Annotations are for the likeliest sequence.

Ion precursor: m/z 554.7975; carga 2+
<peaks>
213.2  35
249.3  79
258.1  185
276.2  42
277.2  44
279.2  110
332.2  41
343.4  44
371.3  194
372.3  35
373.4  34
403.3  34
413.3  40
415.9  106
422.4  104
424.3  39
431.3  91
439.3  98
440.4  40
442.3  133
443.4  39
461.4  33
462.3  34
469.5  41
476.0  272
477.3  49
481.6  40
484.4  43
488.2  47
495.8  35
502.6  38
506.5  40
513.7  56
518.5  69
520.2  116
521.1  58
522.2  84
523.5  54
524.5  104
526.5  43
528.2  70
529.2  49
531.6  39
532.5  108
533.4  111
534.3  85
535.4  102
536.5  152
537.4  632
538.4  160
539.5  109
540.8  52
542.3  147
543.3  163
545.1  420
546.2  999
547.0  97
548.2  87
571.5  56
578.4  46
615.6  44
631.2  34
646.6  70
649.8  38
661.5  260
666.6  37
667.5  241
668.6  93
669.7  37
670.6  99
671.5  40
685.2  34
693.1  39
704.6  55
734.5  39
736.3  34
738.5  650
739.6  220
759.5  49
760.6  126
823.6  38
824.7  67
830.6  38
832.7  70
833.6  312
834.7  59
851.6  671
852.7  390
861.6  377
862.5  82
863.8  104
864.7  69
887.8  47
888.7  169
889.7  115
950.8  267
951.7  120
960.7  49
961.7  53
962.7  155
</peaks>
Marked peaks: 276.2 is y2 +EK, 439.3 is y3 +Y, 667.5 is y5 +EV, 738.5 is y6 +A, 851.6 is y7 +I, 950.8 is y8 +V, 476.0 is y8++, 258.1 is b3 +SAV, 371.3 is b4 +I, 442.3 is b5 +A, 571.5 is b6 +E, 670.6 is b7 +V, 833.6 is b8 +Y, 962.7 is b9 +E, 422.4 is y3-NH3, 424.3 is b5-H2O, 343.4 is a4, 546.2 is prec-H2O++, 372.3 is b4 isotope, 440.4 is y3 isotope, 443.4 is b5 isotope, 668.6 is y5 isotope, 671.5 is b7 isotope, 739.6 is y6 isotope, 834.7 is b8 isotope, 852.7 is y7 isotope, 951.7 is y8 isotope
Call: SAVIAEVYEK, confident
Modified residues: none
Molecular formula: C50H81N11O17
Error: -0.7 ppm
Matched intensity: 47%
Cleavages seen: 8 of 9
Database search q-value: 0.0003
Stretches of unproven order: S1-A2

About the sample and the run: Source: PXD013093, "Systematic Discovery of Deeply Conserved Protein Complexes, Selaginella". Species of origin: Selaginella moellendorffii. Experimental condition: run type: fraction series; material: green tissue; extract: native protein extract, size exclusion chromatography; fraction: SEC fraction 04. The proteins underwent trypsin digestion. Instrument used: Orbitrap Fusion Lumos. Fragment tolerance: 0.5 m/z.